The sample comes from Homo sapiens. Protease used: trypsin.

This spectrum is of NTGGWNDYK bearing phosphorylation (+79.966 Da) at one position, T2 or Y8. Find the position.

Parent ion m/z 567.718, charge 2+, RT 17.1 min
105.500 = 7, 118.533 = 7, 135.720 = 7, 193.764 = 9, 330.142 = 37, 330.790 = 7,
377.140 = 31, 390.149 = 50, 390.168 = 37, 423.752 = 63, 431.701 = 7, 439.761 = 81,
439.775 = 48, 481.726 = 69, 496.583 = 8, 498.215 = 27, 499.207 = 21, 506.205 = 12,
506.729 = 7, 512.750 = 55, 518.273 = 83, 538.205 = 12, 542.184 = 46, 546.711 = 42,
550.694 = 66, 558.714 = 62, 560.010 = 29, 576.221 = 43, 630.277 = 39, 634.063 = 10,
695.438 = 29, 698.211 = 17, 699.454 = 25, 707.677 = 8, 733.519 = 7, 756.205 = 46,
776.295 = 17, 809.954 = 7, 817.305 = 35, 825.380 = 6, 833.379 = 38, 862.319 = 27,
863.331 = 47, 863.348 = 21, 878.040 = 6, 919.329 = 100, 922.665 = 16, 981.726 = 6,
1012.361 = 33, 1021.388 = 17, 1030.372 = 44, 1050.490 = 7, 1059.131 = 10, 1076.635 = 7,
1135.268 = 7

NTGGWNDY(ph)K, modified at Y8. Checked against b(4) at 330.142, y(2) at 390.149 and y(7) at 919.329: Y8 fits, no fit for T2.

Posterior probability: 99%
Annotation: 919.329 y(7), 558.714 parent-H2O++, 390.149 y(2), 330.142 b(4), 498.215 b(5)-H2O, 862.319 y(6)